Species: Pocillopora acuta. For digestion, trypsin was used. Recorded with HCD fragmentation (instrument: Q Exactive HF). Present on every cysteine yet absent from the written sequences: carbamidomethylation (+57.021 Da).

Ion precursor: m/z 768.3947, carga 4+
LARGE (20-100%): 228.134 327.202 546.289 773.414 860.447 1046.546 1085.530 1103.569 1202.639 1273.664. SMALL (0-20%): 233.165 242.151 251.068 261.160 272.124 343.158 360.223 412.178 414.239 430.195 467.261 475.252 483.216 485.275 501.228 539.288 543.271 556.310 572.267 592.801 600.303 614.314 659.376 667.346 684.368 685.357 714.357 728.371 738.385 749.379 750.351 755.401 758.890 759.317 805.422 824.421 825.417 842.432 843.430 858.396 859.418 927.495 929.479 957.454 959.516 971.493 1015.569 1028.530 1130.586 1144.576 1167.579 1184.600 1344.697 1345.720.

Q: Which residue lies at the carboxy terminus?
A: Lysine, written K.

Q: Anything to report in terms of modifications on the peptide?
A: Nope.

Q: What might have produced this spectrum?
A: NLVSAAQASQDVLASAAEAAVGSVSNLADNVK (prob. 99%)

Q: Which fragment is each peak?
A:
mz,ion
228.134,b2
242.151,int AAV
272.124,int AAE
327.202,b3
343.158,int QDV
360.223,y3
414.239,b4
430.195,int SQDV
467.261,b5-H2O
475.252,y4
485.275,b5
539.288,b6-NH3
546.289,y5
556.310,b6
659.376,y6
667.346,b7-NH3
684.368,b7
728.371,y15-H2O++
738.385,b8-NH3
755.401,b8
773.414,y7
824.421,b9-H2O
825.417,b9-NH3
842.432,b9
843.430,y8-NH3
860.447,y8
959.516,y9
1028.530,y10-H2O
1046.546,y10
1085.530,b11
1103.569,y11
1167.579,b12-NH3
1184.600,b12
1202.639,y12
1273.664,y13
1344.697,y14